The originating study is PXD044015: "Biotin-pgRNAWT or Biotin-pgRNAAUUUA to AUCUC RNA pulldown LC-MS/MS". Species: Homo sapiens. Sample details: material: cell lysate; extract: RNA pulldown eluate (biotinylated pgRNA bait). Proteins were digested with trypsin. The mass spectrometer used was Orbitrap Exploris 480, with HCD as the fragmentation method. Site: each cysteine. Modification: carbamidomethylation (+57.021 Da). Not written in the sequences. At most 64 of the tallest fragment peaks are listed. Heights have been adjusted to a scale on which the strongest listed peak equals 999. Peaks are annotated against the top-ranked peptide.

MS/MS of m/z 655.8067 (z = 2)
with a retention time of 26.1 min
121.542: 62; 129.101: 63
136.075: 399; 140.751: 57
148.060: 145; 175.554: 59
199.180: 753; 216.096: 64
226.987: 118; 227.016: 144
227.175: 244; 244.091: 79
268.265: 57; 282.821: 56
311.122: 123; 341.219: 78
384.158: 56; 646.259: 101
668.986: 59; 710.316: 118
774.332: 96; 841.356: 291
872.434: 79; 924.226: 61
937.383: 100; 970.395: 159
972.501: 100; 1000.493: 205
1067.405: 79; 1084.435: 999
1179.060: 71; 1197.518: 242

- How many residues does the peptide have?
  Number of residues: 10.

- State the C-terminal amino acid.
  Glutamate (E)

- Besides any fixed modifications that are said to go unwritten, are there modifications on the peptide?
  No, none.

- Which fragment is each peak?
  136.075 -> imm(Y), 148.060 -> y1, 199.180 -> a2, 216.096 -> int(NE-CO), 227.175 -> b2, 244.091 -> int(NE), 311.122 -> y2, 341.219 -> b3, 710.316 -> y5, 841.356 -> y6, 872.434 -> b7, 970.395 -> y7, 972.501 -> a8, 1000.493 -> b8, 1067.405 -> y8-NH3, 1084.435 -> y8, 1197.518 -> y9

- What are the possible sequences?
  ILNEMRDQYE [99%]

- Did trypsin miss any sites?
  Number missed: 1, directly after R6.

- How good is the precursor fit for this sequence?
  The error is +1.2 ppm, given a calculated m/z of 655.8059.

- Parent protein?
  Keratin, type I cytoskeletal 14 (KRT14, P02533), residues 283 to 292; number of other genes with the same peptide: 2.